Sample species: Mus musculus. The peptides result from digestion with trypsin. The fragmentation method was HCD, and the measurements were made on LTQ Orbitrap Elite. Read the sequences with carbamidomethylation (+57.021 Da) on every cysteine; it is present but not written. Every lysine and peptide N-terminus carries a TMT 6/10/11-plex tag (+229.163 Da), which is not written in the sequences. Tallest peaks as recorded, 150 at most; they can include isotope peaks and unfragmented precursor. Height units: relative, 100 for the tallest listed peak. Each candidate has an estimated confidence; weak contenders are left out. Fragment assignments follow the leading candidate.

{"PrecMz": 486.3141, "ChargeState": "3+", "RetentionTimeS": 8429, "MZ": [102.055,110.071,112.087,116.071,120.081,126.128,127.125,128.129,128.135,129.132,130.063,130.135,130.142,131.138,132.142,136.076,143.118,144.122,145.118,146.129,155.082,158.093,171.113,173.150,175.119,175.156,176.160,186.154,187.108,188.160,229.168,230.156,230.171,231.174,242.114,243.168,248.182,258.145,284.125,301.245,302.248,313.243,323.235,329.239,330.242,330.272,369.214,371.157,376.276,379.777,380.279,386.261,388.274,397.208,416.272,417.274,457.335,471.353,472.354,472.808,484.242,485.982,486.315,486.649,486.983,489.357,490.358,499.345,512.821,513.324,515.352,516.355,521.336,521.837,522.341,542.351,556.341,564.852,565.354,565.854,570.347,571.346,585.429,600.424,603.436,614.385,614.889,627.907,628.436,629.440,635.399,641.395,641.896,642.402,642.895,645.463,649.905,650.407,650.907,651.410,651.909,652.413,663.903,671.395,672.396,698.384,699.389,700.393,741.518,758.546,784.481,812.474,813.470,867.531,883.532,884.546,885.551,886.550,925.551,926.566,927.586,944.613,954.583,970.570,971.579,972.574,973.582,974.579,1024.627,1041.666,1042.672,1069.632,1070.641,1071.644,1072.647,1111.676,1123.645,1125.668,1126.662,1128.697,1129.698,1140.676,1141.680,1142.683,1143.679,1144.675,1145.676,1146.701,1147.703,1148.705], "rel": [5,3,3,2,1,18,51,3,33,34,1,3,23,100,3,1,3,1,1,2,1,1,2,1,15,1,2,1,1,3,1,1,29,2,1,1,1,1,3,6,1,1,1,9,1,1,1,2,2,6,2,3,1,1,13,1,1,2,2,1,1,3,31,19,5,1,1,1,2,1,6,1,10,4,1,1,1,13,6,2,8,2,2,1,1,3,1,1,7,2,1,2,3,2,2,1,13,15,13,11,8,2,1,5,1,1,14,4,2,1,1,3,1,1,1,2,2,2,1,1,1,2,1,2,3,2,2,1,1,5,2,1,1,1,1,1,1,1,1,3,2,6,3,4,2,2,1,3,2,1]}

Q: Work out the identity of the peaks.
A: 175.119 (y1 +R); 645.463 (y3 +LK); 323.235 (y3++); 758.546 (y4 +I); 379.777 (y4++); 944.613 (y6 +GE); 472.808 (y6++); 1041.666 (y7 +P); 521.336 (y7++); 1128.697 (y8 +S); 564.852 (y8++); 329.239 (b1 +V); 416.272 (b2 +S); 570.347 (b4 +PG); 699.389 (b5 +E); 812.474 (b6 +I); 925.551 (b7 +L); 158.093 (y1-NH3); 515.352 (y2-NH3); 628.436 (y3-NH3); 741.518 (y4-NH3); 927.586 (y6-NH3); 512.821 (y7-NH3++); 1111.676 (y8-NH3); 556.341 (y8-NH3++); 301.245 (a1); 388.274 (a2); 542.351 (a4); 671.395 (a5); 784.481 (a6); 486.315 (p+++); 155.082 (int. PG); 242.114 (int. SPG); 284.125 (int. PGE); 371.157 (int. SPGE); 397.208 (int. PGEI); 471.353 (int. LK); 102.055 (imm. E); 112.087 (imm. R-NH3); 230.171 (whole tag); 126.128 (reporter ion); 127.125 (reporter ion); 128.129 (reporter ion); 128.135 (reporter ion); 129.132 (reporter ion); 130.135 (reporter ion); 130.142 (reporter ion); 131.138 (reporter ion); 132.142 (reporter ion 13C); 231.174 (whole tag 13C); 302.248 (a1 13C); 330.242 (b1 13C); 380.279 (y4++ 13C); 417.274 (b2 13C); 486.649 (p+++ 13C); 486.983 (p+++ 13C2); 513.324 (y7-NH3++ 13C); 516.355 (y2-NH3 13C); 521.837 (y7++ 13C); 522.341 (y7++ 13C2); 565.354 (y8++ 13C); 565.854 (y8++ 13C2); 571.346 (b4 13C); 629.440 (y3-NH3 13C); 672.396 (a5 13C); 700.393 (b5 13C); 1042.672 (y7 13C); 1129.698 (y8 13C)

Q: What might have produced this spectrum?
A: VSPGEILKR
Confidence: near certain

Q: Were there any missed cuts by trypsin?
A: No cut occurred after K8, so the count is 1.

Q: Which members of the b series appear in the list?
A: b1, b2, b4, b5, b6 and b7.

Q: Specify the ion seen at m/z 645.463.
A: Assignment for m/z 645.463: y3, i.e. the last 3 residues (LKR), charge 1+.

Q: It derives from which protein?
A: RRP15-like protein (Rrp15, Q9CYX7), residues 10 to 18.